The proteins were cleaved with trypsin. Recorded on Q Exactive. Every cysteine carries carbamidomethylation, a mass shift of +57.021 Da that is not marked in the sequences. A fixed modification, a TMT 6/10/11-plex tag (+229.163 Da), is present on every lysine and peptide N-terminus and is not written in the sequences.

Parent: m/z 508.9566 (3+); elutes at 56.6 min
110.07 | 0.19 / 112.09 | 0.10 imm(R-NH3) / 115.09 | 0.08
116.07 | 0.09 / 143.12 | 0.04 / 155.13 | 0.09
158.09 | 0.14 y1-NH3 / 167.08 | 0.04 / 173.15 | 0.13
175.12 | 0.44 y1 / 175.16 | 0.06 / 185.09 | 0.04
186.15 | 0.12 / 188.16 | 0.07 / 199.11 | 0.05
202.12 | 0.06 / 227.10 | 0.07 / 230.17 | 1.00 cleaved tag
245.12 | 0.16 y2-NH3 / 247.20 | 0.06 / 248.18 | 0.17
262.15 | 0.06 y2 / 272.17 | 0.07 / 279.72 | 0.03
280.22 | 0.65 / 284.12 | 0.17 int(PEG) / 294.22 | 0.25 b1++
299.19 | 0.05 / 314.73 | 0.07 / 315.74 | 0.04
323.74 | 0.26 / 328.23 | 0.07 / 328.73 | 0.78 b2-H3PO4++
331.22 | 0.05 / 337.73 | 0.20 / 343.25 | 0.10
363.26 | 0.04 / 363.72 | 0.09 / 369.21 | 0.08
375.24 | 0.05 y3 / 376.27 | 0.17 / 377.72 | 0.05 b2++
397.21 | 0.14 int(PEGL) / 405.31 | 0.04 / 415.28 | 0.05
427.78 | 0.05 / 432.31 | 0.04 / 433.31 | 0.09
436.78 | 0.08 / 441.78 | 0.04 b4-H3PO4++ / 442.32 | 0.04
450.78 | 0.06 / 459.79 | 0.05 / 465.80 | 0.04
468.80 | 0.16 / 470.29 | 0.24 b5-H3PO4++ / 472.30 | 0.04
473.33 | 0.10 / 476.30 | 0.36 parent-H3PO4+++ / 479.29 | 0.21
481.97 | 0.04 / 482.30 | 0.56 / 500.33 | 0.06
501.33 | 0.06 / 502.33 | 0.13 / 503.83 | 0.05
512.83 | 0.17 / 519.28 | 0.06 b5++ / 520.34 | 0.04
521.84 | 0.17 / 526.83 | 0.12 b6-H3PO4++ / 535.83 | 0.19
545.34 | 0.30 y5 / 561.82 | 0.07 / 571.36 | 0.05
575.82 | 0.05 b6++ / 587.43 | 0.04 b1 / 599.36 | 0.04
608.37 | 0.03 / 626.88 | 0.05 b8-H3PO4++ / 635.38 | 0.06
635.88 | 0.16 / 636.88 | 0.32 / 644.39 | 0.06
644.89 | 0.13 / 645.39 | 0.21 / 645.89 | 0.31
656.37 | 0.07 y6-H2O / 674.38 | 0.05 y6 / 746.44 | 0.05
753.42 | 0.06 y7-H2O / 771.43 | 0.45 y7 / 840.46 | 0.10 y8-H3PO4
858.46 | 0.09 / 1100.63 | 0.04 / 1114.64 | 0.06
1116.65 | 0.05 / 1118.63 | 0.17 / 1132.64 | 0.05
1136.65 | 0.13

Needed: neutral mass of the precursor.
1523.848 Da, obtained as 3 × (m/z − 1.00728).

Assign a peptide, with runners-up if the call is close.
KS[Phospho]PEGLISR [high, 99%]

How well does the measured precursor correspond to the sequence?
That is an error of +0.1 ppm, since the calculated m/z is 508.9566.

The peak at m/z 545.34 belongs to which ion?
The signal at m/z 545.34 is annotated y5: the last 5 residues (GLISR), charge 1+.

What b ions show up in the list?
b1, b2, b5 and b6.